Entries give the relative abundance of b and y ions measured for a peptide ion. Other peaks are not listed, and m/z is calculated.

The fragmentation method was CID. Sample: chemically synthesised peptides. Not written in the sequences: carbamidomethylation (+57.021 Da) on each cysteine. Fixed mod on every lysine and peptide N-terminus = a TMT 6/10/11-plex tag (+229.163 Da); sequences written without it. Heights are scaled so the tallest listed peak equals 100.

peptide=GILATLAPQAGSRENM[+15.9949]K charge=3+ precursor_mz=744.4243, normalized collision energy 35
916.499/100 y15^2
869.566/50 b7
859.956/100 y14^2
798.529/50 b6
717.372/100 y11^2
685.445/100 b5
681.854/50 y10^2

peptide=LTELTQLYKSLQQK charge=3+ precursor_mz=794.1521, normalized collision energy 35
1548.940/4 b9
1465.914/4 y8
1352.830/15 y7
1191.682/23 b8
1189.767/23 y6
1028.619/38 b7
1019.601/88 y13^2
1003.090/73 b13^2
969.077/31 y12^2
939.061/42 b12^2
915.535/42 b6
904.556/38 y11^2
875.032/54 b11^2
848.014/38 y10^2
832.509/96 y5
818.490/77 b10^2
774.974/100 b9^2
745.477/42 y4
733.461/50 y8^2
686.429/50 b4
676.919/42 y7^2
632.393/58 y3
595.387/38 y6^2
573.345/62 b3
504.334/46 y2
444.302/27 b2
376.276/50 y1
343.254/38 b1

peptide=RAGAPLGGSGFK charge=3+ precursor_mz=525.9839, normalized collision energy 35
1200.669/1 b11
1190.673/1 y11
1062.615/1 y9
1053.600/4 b10
996.579/2 b9
991.577/8 y8
909.547/11 b8
894.525/10 y7
852.525/12 b7
795.504/18 b6
781.441/74 y6
724.419/38 y5
682.420/3 b5
667.398/32 y4
600.838/30 b11^2
595.840/1 y11^2
585.367/23 b4
580.366/92 y3
531.811/1 y9^2
527.304/4 b10^2
514.330/26 b3
498.793/50 b9^2
496.292/17 y8^2
457.308/2 b2
455.277/54 b8^2
447.766/2 y7^2
426.766/50 b7^2
398.256/50 b6^2
391.224/2 y6^2
386.271/5 b1
376.276/100 y1
362.713/2 y5^2
341.714/55 b5^2
334.202/3 y4^2
293.187/18 b4^2
262.176/8 y2^2
257.669/6 b3^2
229.158/3 b2^2
193.639/4 b1^2
188.642/1 y1^2

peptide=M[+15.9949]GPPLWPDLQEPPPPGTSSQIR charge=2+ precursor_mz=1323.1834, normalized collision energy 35
1904.950/6 y17
1718.871/27 y16
1621.818/1 y15
1606.814/3 b12
1509.761/23 b11
1506.791/27 y14
1393.707/4 y13
1380.718/3 b10
1265.648/7 y12
1252.660/3 b9
1139.576/15 b8
1136.606/100 y11
1135.084/3 y21^2
1106.573/8 y20^2
1039.553/13 y10
942.500/8 y9
927.496/15 b6
845.448/6 y8
741.417/8 b5
590.326/1 y5

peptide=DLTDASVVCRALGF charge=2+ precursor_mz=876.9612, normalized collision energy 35
1408.725/13 y13
1346.694/1 b10
1295.641/11 y12
1194.594/11 y11
1190.592/4 b9
1079.567/83 y10
1030.562/18 b8
1008.530/11 y9
931.493/14 b7
921.497/6 y8
832.425/16 b6
822.429/12 y7
794.422/22 b13^2
765.911/37 b12^2
745.393/13 b5
723.361/8 y6
709.369/15 b11^2
704.866/3 y13^2
674.356/100 b4
597.800/1 y11^2
563.330/4 y5
559.329/7 b3
458.281/9 b2
345.197/19 b1

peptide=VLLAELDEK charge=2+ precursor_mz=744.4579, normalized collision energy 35
1159.677/51 y8
1112.640/16 b8
1046.593/44 y7
983.597/88 b7
933.509/71 y6
868.570/20 b6
862.472/33 y5
755.486/38 b5
733.429/25 y4
626.444/37 b4
620.345/27 y3
555.407/54 b3
505.318/100 y2
442.323/53 b2
376.276/22 y1
329.239/39 b1

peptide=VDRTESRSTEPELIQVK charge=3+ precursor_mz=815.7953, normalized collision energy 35
1615.922/1 y12
1390.712/1 b10
1372.788/5 y10
1285.756/3 y9
1184.709/3 y8
1160.622/1 b8
1073.590/1 b7
1059.074/4 y16^2
1055.666/100 y7
1035.555/9 b16^2
1001.560/40 y15^2
986.021/17 b15^2
958.613/2 y6
923.510/17 y14^2
921.992/7 b14^2
917.489/3 b6
872.986/2 y13^2
865.450/9 b13^2
830.457/37 b5
829.571/25 y5
808.464/33 y12^2
764.948/18 y11^2
744.386/5 b11^2
716.487/20 y4
701.414/5 b4
695.860/65 b10^2
686.898/60 y10^2
643.382/2 y9^2
631.339/8 b9^2
603.403/26 y3
600.367/10 b3
592.858/1 y8^2
580.815/5 b8^2
537.299/11 b7^2
528.337/8 y7^2
475.344/18 y2
444.266/24 b2
415.732/1 b5^2
376.276/23 y1
358.747/2 y4^2
329.239/3 b1
300.687/3 b3^2

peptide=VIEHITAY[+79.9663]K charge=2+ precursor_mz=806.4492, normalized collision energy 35
1283.660/26 y8
1236.623/11 b8
1170.576/9 y7
1041.533/62 y6
993.593/16 b7
922.556/19 b6
904.474/47 y5
821.508/58 b5
791.390/100 y4
708.424/78 b4
690.343/32 y3
642.334/9 y8^2
619.305/28 y2
618.815/1 b8^2
585.792/1 y7^2
571.365/67 b3
521.270/6 y6^2
442.323/31 b2
376.276/18 y1
329.239/30 b1

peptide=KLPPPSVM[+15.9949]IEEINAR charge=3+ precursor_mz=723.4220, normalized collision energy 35
1274.641/12 y11
1177.588/12 y10
991.488/25 y8
848.491/25 b11^2
844.452/25 y7
783.970/25 b10^2
734.877/38 y13^2
731.368/25 y6
700.512/100 b2
686.350/38 y12^2
662.907/75 b8^2
602.326/25 y5
589.298/50 y10^2
587.428/38 b1
539.855/38 b6^2
473.283/25 y4
399.286/38 b3^2
350.760/62 b2^2
294.218/12 b1^2